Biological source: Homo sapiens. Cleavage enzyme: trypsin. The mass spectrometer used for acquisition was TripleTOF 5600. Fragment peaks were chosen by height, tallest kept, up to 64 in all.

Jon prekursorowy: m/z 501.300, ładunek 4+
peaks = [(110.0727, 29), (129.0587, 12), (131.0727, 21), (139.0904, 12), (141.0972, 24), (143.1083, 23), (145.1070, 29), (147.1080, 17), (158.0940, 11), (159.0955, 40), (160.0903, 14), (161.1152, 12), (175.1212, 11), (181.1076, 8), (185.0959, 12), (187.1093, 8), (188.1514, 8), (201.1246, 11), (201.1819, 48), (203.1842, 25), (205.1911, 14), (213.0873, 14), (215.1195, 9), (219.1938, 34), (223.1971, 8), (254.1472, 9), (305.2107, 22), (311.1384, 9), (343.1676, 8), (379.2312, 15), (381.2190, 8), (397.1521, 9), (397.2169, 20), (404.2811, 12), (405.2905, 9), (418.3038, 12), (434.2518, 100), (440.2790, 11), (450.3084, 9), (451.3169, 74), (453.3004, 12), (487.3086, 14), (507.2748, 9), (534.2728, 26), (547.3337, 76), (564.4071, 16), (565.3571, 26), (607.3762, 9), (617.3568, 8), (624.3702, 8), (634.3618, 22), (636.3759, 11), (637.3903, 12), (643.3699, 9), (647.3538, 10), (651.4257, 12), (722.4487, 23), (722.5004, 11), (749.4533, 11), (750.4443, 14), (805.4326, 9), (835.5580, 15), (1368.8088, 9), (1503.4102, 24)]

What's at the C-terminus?
Residue: lysine (K).

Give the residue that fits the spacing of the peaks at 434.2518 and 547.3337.
The match is leucine or isoleucine (L/I): gap 113.0819, residue mass 113.0841.

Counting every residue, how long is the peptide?
The peptide has 13 residues.

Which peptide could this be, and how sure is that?
(itraq8)-ELSPDIAHLASLK(itraq8) (0.99)

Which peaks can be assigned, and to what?
y1 +K(itraq8) = 451.3169; y2 +L = 564.4071; y3 +S = 651.4257; y5 +LA = 835.5580; y9 2+ = 636.3759; y10 +P = 1368.8088; b1 +(itraq8)-E = 434.2518; b2 +L = 547.3337; b3 +S = 634.3618; imm. H = 110.0727; intact tag = 305.2107

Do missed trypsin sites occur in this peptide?
Missed sites: 0.

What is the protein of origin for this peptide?
Leucine-rich repeat-containing protein 47 (LRRC47, Q8N1G4), residues 193 to 205.

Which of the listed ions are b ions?
b1, b2 and b3.